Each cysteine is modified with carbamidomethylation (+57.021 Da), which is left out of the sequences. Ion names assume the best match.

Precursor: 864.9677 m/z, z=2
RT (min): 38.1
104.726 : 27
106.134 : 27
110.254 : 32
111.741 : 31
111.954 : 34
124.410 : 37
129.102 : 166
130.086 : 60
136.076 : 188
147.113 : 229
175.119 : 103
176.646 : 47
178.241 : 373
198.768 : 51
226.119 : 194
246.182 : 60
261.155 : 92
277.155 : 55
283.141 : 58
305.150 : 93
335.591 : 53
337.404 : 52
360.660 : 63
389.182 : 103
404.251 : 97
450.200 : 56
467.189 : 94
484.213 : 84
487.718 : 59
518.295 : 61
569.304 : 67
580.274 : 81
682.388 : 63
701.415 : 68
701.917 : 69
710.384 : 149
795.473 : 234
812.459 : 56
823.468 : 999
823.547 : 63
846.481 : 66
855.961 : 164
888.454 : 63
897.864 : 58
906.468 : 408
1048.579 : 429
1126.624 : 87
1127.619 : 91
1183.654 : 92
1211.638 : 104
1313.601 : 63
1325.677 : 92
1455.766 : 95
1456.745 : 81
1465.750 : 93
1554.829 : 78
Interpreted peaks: 129.10 y1-H2O, 130.09 y1-NH3, 136.08 Imm-Y, 147.11 y1, 226.12 PQ internal, 246.18 y2, 389.18 PQY internal, 404.25 y4, 467.19 b4-NH3, 484.21 b4, 518.30 y5, 580.27 b5-NH3, 682.39 a6, 701.42 y12^2, 701.92 y12^2 13C, 710.38 b6, 795.47 a7, 823.47 b7, 855.96 precursor-H2O^2, 888.45 y8-H2O, 906.47 y8, 1048.58 b9, 1183.65 a10, 1211.64 b10, 1325.68 b11, 1465.75 b13-H2O
ID: [Delta:H(2)C(2)]-EGDRIIIPQYNGTVK, likely, 75%
Observed mass: 1727.921 Da

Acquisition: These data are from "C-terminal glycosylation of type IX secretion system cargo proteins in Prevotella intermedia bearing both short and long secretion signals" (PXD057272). Sample organism: Prevotella intermedia ATCC 25611 = DSM 20706. Sample conditions: strain: ATCC 25611; medium: brain-heart infusion and tryptic soy broth with hemin, vitamin K and cysteine; time: 24 h growth. Peptides were produced with trypsin as the protease. Instrument of acquisition: Orbitrap Fusion Lumos.